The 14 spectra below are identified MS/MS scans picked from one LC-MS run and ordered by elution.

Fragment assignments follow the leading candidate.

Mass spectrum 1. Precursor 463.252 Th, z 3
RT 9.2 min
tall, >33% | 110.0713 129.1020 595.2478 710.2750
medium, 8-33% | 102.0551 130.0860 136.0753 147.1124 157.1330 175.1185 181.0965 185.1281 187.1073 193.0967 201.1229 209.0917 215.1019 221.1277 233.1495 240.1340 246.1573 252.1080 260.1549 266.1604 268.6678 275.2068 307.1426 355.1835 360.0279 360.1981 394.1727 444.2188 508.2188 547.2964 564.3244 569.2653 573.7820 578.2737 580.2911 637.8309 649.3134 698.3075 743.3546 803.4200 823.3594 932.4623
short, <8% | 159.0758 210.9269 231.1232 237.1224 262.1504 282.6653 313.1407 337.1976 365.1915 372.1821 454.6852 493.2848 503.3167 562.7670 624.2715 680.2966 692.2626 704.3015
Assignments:
147.11	y1
275.21	y2
503.32	y4
803.42	y7
932.46	y8
573.78	y10++
637.83	y11++
129.10	y1-H2O
130.09	y1-NH3
365.19	y6-NH3++
102.06	Imm-E
Putative IDs: {"IKDVEGNEVEKK": "strong"}
Cleavages seen: 7 of 11
Neutral mass: 1386.734 Da
Residues whose order the peaks leave open: D3-V4, G6-E8, V9-E10

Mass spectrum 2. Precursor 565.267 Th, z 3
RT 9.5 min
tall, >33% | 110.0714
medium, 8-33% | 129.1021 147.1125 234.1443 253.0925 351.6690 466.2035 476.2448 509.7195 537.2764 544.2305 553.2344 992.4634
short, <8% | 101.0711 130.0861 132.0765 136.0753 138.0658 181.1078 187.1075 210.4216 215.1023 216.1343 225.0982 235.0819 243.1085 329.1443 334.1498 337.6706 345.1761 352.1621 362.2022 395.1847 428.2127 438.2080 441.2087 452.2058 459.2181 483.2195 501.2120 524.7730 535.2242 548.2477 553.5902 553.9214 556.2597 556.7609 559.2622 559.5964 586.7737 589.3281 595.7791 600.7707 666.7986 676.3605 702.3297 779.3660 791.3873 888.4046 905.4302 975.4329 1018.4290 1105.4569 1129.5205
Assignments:
147.11	y1
234.14	y2
362.20	y3
476.24	y4
589.33	y5
676.36	y6
791.39	y7
905.43	y8
992.46	y9
1129.52	y10
253.09	b2
352.16	b3
466.20	b4
702.33	b6
351.67	b6++
395.18	b7++
452.21	b8++
1018.43	b9
509.72	b9++
1105.46	b10
553.23	b10++
666.80	b12++
129.10	y1-H2O
130.09	y1-NH3
216.13	y2-H2O
345.18	y3-NH3
459.22	y4-NH3
888.40	y8-NH3
975.43	y9-NH3
556.26	y10-H2O++
235.08	b2-H2O
334.15	b3-H2O
548.25	b5-NH3
544.23	b10-H2O++
600.77	b11-H2O++
225.10	a2
438.21	a4
559.26	parent-H2O+++
559.60	parent-NH3+++
187.11	int DV-CO
215.10	int DV
243.11	int NQ
329.14	int DVN
428.21	int DVNV
101.07	Imm-Q
110.07	Imm-H
556.76	y10-H2O++ isotope
Putative IDs: {"HDVNVHSNDSINQSK": "very strong"}
Cleavages seen: 13 of 14
Source protein: Alpha-adducin-like (LOC116296815, A0A6P8HWJ8)
Neutral mass: 1692.779 Da
Residues whose order the peaks leave open: H1-D2

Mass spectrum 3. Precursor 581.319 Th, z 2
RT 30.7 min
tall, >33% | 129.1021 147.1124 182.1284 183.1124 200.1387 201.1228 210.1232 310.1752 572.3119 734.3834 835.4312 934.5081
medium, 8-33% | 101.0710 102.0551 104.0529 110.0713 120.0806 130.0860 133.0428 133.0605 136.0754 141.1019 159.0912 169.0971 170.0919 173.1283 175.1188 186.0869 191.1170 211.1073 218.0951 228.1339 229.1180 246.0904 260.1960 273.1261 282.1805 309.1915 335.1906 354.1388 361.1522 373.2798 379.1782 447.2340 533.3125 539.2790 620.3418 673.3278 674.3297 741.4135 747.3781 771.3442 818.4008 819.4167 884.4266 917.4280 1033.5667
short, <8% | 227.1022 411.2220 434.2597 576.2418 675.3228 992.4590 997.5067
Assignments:
147.11	y1
260.20	y2
373.28	y3
533.31	y4
620.34	y5
734.38	y6
835.43	y7
934.51	y8
1033.57	y9
228.13	b2
129.10	y1-H2O
130.09	y1-NH3
818.40	y7-NH3
210.12	b2-H2O
211.11	b2-NH3
309.19	b3-H2O
310.18	b3-NH3
411.22	b4-NH3
771.34	b7-H2O
884.43	b8-H2O
997.51	b9-H2O
101.07	a1
200.14	a2
572.31	parent-H2O++
173.13	int VT-CO
183.11	int VT-H2O
201.12	int VT
361.15	int SC[+57.0215]L
133.04	Imm-C(cam)
Putative IDs: {"QVVTNSC[+57.0215]LLK": "very strong"}
Cleavages seen: 9 of 9
Source protein: type I protein arginine methyltransferase (LOC116297271, A0A6P8I9K1)
Neutral mass: 1160.623 Da
Residues whose order the peaks leave open: none

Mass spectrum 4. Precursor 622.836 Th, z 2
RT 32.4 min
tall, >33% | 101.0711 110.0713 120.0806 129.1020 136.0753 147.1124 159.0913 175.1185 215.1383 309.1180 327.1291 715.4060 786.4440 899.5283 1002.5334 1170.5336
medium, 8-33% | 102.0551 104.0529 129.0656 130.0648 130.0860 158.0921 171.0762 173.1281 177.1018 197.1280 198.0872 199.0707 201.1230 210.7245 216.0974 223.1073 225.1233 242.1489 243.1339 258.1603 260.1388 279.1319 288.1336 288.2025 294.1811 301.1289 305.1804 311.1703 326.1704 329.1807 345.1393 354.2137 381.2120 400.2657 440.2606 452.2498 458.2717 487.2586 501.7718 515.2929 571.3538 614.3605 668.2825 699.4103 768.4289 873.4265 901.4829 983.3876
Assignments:
175.12	y1
400.27	y3
515.29	y4
614.36	y5
715.41	y6
901.48	y7
1002.53	y8
501.77	y8++
243.13	b2
158.09	y1-NH3
225.12	b2-H2O
326.17	b3-H2O
102.06	a1
215.14	a2
159.09	Imm-W
Putative IDs: {"EITWTVDKPR": "very strong"}
Cleavages seen: 7 of 9
Source protein: Staphylococcal nuclease domain-containing protein 1 (LOC116289914, A0A6P8HJE2)
Neutral mass: 1243.657 Da
Residues whose order the peaks leave open: E1-I2, K8-P9

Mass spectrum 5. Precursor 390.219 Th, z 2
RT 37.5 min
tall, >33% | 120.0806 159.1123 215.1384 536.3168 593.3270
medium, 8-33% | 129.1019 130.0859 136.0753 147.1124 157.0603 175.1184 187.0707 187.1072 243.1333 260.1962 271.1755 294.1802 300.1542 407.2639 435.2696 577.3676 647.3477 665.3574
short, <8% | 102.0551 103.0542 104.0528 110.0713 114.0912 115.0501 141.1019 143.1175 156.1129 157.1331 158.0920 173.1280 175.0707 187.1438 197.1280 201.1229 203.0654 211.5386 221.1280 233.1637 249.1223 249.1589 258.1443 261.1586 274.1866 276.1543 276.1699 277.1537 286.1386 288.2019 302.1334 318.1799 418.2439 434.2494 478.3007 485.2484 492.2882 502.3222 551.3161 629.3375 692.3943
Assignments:
147.11	y1
294.18	y2
407.26	y3
478.30	y4
593.33	y5
692.39	y6
187.11	b2
302.13	b3
129.10	y1-H2O
130.09	y1-NH3
276.17	y2-H2O
277.15	y2-NH3
159.11	a2
286.14	int VDA
300.15	int DAL
120.08	Imm-F
Putative IDs: {"SVDALFK": "very strong"}
Cleavages seen: 6 of 6
Neutral mass: 778.423 Da
Residues whose order the peaks leave open: none

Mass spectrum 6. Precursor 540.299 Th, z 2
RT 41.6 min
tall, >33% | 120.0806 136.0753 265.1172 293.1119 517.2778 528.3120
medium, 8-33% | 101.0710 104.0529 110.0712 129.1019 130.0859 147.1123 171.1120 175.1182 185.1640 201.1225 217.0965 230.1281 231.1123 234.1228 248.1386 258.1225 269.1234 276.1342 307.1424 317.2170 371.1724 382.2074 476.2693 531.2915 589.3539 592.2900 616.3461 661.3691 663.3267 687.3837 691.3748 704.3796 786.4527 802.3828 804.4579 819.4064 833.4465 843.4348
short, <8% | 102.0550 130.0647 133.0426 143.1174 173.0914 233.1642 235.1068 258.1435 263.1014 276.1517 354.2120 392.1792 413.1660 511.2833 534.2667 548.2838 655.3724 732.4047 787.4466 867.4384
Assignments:
147.11	y1
317.22	y3
528.31	y5
691.37	y6
804.46	y7
476.27	y8++
276.13	b2
129.10	y1-H2O
130.09	y1-NH3
511.28	y5-NH3
258.12	b2-H2O
534.27	b4-H2O
802.38	b7-H2O
101.07	a1
248.14	a2
531.29	parent-H2O++
143.12	int GI-CO
171.11	int GI
269.12	int PNG
382.21	int PNGI
120.08	Imm-F
136.08	Imm-Y
Putative IDs: {"QFIYPNGIK": "very strong"}
Cleavages seen: 6 of 8
Source protein: Uncharacterized protein LOC116295926 (LOC116295926, A0A6P8I4M2)
Neutral mass: 1078.583 Da
Residues whose order the peaks leave open: P5-N6, G7-I8

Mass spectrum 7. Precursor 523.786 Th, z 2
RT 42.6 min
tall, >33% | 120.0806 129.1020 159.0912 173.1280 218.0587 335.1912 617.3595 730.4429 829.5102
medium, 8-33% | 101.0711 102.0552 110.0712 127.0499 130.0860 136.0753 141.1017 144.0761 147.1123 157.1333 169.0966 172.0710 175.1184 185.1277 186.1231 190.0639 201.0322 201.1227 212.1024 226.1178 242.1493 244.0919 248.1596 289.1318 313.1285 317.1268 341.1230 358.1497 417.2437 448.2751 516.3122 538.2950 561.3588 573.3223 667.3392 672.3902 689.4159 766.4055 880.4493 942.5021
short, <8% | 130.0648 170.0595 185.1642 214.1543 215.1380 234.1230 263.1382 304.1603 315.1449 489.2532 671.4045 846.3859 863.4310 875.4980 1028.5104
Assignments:
147.11	y1
248.16	y2
335.19	y3
448.28	y4
561.36	y5
689.42	y6
875.50	y7
172.07	b2
358.15	b3
129.10	y1-H2O
130.09	y1-NH3
671.40	y6-H2O
672.39	y6-NH3
341.12	b3-NH3
144.08	a2
101.07	Imm-Q
159.09	Imm-W
Putative IDs: {"NGWQIISTK": "very strong"}
Cleavages seen: 7 of 8
Source protein: Pleckstrin homology domain-containing family F member 2-like (LOC116304452, A0A6P8ISZ8)
Neutral mass: 1045.557 Da
Residues whose order the peaks leave open: N1-G2

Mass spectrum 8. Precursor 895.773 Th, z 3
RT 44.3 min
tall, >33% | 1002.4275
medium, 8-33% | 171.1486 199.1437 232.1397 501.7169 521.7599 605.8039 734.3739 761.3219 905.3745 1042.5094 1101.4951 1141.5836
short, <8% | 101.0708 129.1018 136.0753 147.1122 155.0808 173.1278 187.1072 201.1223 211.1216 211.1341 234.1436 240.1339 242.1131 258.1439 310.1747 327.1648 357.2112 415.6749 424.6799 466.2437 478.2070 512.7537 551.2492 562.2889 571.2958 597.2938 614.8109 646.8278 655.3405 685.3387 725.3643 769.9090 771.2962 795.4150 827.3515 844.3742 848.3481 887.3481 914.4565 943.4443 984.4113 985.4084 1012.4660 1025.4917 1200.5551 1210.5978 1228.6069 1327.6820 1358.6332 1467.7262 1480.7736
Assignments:
232.14	y2
478.21	y4
761.32	y7
848.35	y8
424.68	y8++
905.37	y9
1002.43	y10
501.72	y10++
1101.50	y11
551.25	y11++
1200.56	y12
1358.63	y14
199.14	b2
914.46	b9
1042.51	b10
521.76	b10++
1141.58	b11
571.30	b11++
1228.61	b12
614.81	b12++
1327.68	b13
415.67	y8-H2O++
984.41	y10-H2O
985.41	y10-NH3
1025.49	b10-NH3
512.75	b10-H2O++
562.29	b11-H2O++
1210.60	b12-H2O
605.80	b12-H2O++
655.34	b13-H2O++
1467.73	b15-H2O
734.37	b15-H2O++
171.15	a2
155.08	int PG
173.13	int TV-CO
187.11	int VS
201.12	int TV
240.13	int KE-H2O
242.11	int PGS
258.14	int KE
357.21	int VGTV
101.07	Imm-Q
Putative IDs: {"VVGGKEENTQVSVGTVVPGSPADMDGR": "very strong"}
Cleavages seen: 14 of 26
Source protein: Membrane-associated guanylate kinase, WW and PDZ domain-containing protein 3-like (LOC116295259, A0A6P8HTZ1)
Neutral mass: 2684.297 Da
Residues whose order the peaks leave open: G3-T9, G14-T15, P21-D23, M24-D25, G26-R27

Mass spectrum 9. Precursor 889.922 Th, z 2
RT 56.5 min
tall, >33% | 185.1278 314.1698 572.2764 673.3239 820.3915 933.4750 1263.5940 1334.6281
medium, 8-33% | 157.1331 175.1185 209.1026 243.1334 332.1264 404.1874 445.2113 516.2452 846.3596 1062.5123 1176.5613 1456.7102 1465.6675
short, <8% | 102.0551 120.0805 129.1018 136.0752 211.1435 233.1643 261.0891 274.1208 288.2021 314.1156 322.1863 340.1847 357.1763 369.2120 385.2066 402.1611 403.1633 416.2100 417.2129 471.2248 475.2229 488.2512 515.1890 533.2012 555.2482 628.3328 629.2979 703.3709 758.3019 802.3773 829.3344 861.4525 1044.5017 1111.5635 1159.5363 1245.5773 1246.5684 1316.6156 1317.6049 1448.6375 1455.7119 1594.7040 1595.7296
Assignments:
175.12	y1
404.19	y4
475.22	y5
572.28	y6
673.32	y7
820.39	y8
933.48	y9
1062.51	y10
1176.56	y11
1263.59	y12
1334.63	y13
1465.67	y14
1594.70	y15
185.13	b2
314.17	b3
445.21	b4
516.25	b5
846.36	b8
555.25	y6-NH3
802.38	y8-H2O
1044.50	y10-H2O
1159.54	y11-NH3
1245.58	y12-H2O
1246.57	y12-NH3
1316.62	y13-H2O
1317.60	y13-NH3
1448.64	y14-NH3
829.33	b8-NH3
157.13	a2
417.21	a4
488.25	a5
243.13	int LE
261.09	int EM
314.12	int EMA-H2O
332.13	int EMA
357.18	int NEL
402.16	int ASNE
102.06	Imm-E
120.08	Imm-F
Putative IDs: {"ALEMASNELFTPAGGDR": "very strong"}
Cleavages seen: 13 of 16
Source protein: Coadhesin-like (LOC116298718, A0A6P8I726)
Neutral mass: 1777.829 Da
Residues whose order the peaks leave open: A1-L2, G14-D16

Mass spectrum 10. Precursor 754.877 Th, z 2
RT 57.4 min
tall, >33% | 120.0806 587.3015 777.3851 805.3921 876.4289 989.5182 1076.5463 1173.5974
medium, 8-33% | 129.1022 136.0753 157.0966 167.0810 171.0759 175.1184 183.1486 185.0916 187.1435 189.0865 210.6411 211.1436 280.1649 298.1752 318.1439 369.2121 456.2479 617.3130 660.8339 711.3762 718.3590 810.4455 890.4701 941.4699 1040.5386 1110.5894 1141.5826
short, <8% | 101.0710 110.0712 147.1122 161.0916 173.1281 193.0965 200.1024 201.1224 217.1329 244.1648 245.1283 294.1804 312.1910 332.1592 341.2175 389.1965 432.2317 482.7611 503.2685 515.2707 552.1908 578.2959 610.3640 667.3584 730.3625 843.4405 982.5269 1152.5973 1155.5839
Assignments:
175.12	y1
432.23	y3
503.27	y4
617.31	y5
718.36	y6
805.39	y7
876.43	y8
989.52	y9
1076.55	y10
1173.60	y11
587.30	y11++
660.83	y12++
189.09	b2
1155.58	y11-H2O
578.30	y11-H2O++
171.08	b2-H2O
318.14	b3-H2O
161.09	a2
157.10	int PS-CO
167.08	int PS-H2O
173.13	int SL-CO
185.09	int PS
201.12	int SL
217.13	int FP-CO
245.13	int FP
280.16	int PSL-H2O
298.18	int PSL
332.16	int FPS
369.21	int PSLA
120.08	Imm-F
Putative IDs: {"STFPSLASTNAWAR": "very strong"}
Cleavages seen: 11 of 13
Source protein: 26S proteasome regulatory subunit RPN3 (LOC116304446, A0A6P8IS90)
Neutral mass: 1507.739 Da
Residues whose order the peaks leave open: S1-T2, W12-A13

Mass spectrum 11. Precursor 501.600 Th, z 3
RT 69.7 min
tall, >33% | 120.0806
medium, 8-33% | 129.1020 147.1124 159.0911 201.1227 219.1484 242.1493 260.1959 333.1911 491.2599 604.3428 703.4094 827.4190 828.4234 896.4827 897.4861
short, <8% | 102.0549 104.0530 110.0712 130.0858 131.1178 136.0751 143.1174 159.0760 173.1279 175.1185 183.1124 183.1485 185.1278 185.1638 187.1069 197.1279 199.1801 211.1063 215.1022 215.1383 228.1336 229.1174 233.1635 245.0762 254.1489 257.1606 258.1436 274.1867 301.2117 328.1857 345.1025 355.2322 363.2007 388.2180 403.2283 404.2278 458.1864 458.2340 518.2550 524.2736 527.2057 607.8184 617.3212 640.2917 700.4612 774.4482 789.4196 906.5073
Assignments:
147.11	y1
333.19	y2
404.23	y3
491.26	y4
604.34	y5
703.41	y6
774.45	y7
228.13	b2
458.19	b4
129.10	y1-H2O
130.09	y1-NH3
211.11	b2-NH3
640.29	b6-H2O
242.15	int AAV
345.10	int NDD
355.23	int AAVI
159.09	Imm-W
Putative IDs: {"LNDDISAAVISAWK": "very strong"}
Cleavages seen: 9 of 13
Source protein: Alanine--tRNA ligase (LOC116300691, A0A6P8IFK1)
Neutral mass: 1501.778 Da
Residues whose order the peaks leave open: L1-N2, I5-A7

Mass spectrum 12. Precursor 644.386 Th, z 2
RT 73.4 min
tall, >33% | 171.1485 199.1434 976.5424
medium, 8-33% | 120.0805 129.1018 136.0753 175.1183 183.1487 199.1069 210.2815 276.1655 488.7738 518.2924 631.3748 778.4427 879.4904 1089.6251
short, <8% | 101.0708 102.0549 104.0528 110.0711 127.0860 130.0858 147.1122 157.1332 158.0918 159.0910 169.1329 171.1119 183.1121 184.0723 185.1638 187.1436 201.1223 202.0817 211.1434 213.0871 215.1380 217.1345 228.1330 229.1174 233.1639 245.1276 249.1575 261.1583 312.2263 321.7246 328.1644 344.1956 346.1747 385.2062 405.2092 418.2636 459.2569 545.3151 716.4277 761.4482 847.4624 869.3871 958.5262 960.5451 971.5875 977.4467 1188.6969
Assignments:
175.12	y1
276.17	y2
405.21	y3
518.29	y4
631.37	y5
778.44	y6
879.49	y7
976.54	y8
488.77	y8++
1089.63	y9
545.32	y9++
1188.70	y10
199.14	b2
312.23	b3
158.09	y1-NH3
958.53	y8-H2O
171.15	a2
171.11	int PT-CO
183.15	int LP-CO
199.11	int PT
211.14	int LP
233.16	int FI-CO
261.16	int FI
328.16	int PTF-H2O
346.17	int PTF
459.26	int LPTF
102.05	Imm-E
120.08	Imm-F
Putative IDs: {"VVLPTFILETR": "very strong"}
Cleavages seen: 10 of 10
Source protein: Oxysterol-binding protein (LOC116302763, A0A6P8IMF9)
Neutral mass: 1286.757 Da
Residues whose order the peaks leave open: none

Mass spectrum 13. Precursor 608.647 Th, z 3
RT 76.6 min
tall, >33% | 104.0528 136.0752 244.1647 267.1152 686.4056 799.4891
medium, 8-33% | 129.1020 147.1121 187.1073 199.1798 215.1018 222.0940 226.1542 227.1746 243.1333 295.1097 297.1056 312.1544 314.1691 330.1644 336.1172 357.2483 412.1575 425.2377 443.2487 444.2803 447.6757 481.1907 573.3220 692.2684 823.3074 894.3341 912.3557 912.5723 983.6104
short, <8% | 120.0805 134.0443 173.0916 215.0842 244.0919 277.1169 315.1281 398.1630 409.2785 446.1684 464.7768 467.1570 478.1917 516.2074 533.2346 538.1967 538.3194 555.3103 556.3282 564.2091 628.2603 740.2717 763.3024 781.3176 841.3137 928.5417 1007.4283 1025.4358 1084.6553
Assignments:
147.11	y1
244.16	y2
357.25	y3
444.28	y4
573.32	y5
686.41	y6
799.49	y7
912.57	y8
983.61	y9
1084.66	y10
295.11	b2
467.16	b4
538.20	b5
740.27	b7
841.31	b8
912.36	b9
1025.44	b10
129.10	y1-H2O
226.15	y2-H2O
555.31	y5-H2O
823.31	b8-H2O
1007.43	b10-H2O
267.12	a2
173.09	int TA
199.18	int LI-CO
227.17	int LI
243.13	int LE
244.09	int GDA
312.15	int LES-H2O
315.13	int GDAA
330.16	int LES
336.12	int YGD
443.25	int ILES
104.05	Imm-M
136.08	Imm-Y
Putative IDs: {"MYGDAAMTALILESLPK": "very strong"}
Cleavages seen: 13 of 16
Source protein: Flotillin-2a-like (LOC116288931, A0A6P8H8U5)
Neutral mass: 1822.919 Da
Residues whose order the peaks leave open: M1-Y2, G3-D4, A6-M7

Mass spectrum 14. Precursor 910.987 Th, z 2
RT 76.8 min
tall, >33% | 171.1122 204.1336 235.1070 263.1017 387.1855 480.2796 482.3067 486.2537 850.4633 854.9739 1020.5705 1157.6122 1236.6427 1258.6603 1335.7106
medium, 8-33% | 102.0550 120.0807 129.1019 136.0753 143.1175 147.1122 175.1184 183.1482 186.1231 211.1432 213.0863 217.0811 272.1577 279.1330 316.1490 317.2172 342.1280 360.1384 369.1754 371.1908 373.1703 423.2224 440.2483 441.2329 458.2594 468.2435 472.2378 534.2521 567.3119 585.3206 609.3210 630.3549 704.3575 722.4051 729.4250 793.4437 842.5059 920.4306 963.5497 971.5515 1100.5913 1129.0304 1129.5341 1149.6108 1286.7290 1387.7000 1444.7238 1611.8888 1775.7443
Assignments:
147.11	y1
204.13	y2
317.22	y3
480.28	y4
609.32	y5
722.41	y6
793.44	y7
850.46	y8
963.55	y9
1020.57	y10
1149.61	y11
1236.64	y12
1335.71	y13
171.11	b2
272.16	b3
387.19	b4
486.25	b5
585.32	b6
129.10	y1-H2O
186.12	y2-H2O
369.18	b4-H2O
468.24	b5-H2O
567.31	b6-H2O
143.12	a2
458.26	a5
217.08	int TD
316.15	int TDV
371.19	int GALE
373.17	int VSEG
102.06	Imm-E
136.08	Imm-Y
Putative IDs: {"GLTDVVSEGLGALEYIGK": "very strong"}
Cleavages seen: 16 of 17
Source protein: Protein FAM114A2-like (LOC116308794, A0A6P8J5Y7)
Neutral mass: 1819.959 Da
Residues whose order the peaks leave open: G1-L2

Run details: Source species: Actinia fragacea. Conditions of this sample: material: nematocysts; extract: SDT buffer protein extract, trypsin digest. The digestion used trypsin. Tandem mass spectra were obtained on Q Exactive HF.